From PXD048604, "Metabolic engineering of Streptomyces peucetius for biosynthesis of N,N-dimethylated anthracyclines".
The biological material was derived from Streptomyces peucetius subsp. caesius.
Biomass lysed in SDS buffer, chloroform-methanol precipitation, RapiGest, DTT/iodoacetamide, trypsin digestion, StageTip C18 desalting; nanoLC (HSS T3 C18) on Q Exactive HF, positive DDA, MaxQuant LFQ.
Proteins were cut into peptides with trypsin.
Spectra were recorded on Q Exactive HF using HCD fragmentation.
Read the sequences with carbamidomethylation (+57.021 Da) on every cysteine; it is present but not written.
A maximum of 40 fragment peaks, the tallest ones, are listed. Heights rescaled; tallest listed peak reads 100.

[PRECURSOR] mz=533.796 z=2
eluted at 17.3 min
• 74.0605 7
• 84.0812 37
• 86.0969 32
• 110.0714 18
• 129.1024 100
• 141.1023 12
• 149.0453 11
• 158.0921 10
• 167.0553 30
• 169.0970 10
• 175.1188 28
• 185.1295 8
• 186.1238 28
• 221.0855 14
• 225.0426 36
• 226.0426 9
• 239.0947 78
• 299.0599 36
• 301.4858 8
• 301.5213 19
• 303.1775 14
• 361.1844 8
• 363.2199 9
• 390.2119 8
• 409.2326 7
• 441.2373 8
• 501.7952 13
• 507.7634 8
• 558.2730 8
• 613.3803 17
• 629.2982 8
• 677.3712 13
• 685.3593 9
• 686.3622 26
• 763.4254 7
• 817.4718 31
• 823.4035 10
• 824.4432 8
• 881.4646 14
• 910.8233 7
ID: GKGFAGVM[Oxidation]KR (confidence 90%)
Modifications: oxidation on M8; Formula: C46H79N15O12S; Calculated monoisotopic mass: 1065.5753 Da; Backbone bonds with an ion: 4 of 9; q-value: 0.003; Stretches of unproven order: G1-K2, A5-K9
Ion assignments: {"K-NH3 immonium": 84.0812, "y1-NH3": 158.0921, "b2-NH3": 169.0970, "y1": 175.1188, "b2": 186.1238, "b4": 390.2119, "y8(2+)": 441.2373, "precursor-CH4SO(2+)": 501.7952, "y6-CH4SO": 613.3803, "y6": 677.3712, "y8-CH4SO": 817.4718, "y7": 824.4432, "y8": 881.4646}